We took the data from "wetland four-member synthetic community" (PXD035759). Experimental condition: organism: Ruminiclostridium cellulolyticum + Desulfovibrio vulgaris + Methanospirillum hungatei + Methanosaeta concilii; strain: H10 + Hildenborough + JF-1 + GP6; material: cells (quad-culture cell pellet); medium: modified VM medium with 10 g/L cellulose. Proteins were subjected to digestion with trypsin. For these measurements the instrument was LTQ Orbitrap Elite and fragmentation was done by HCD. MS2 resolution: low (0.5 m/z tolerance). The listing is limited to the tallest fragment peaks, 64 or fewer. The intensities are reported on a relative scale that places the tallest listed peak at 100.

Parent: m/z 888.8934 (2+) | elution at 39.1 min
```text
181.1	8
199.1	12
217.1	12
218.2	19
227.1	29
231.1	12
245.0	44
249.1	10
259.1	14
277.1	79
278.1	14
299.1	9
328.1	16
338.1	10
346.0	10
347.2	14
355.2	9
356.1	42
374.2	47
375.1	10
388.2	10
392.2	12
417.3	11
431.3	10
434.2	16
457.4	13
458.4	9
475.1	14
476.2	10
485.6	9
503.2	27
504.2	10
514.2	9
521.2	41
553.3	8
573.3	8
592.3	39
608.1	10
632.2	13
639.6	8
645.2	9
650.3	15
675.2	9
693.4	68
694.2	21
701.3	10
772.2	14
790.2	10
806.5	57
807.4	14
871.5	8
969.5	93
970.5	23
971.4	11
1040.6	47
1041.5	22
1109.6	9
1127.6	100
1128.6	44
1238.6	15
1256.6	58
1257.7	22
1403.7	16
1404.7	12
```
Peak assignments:
ion	m/z
y2	218.2
y3	347.2
y4	434.2
y6	592.3
y7	693.4
y8	806.5
y9	969.5
y10	1040.6
y11	1127.6
y12	1256.6
y13	1403.7
b2	245.0
b3	374.2
b5	650.3
y4-NH3	417.3
b2-H2O	227.1
b3-H2O	356.1
b4-H2O	503.2
b5-H2O	632.2
b7-H2O	790.2
a2	217.1
b4 or y5	521.2
y12-H2O or b11-H2O	1238.6
b3 M+1	375.1
b4-H2O M+1	504.2
y7 M+1	694.2
y8 M+1	807.4
y9 M+1	970.5
y10 M+1	1041.5
y11 M+1	1128.6
y12 M+1	1257.7
y13 M+1	1404.7
Assignment: EDEFESAYLTASSEAK
Assignment confidence: confident, 99%
PTMs: none
Molecular formula: C76H113N17O32
Calculated monoisotopic mass: 1775.7738 Da
Error: -0.8 ppm
Share of listed intensity explained: 71%
Cleavages seen: 12 of 15
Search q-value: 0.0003
Source protein: Biotin carboxylase (Ccel_0934, B8I940)
Location: 173-188
Residues the ladder does not order: E1-D2, A11-S12, A15-K16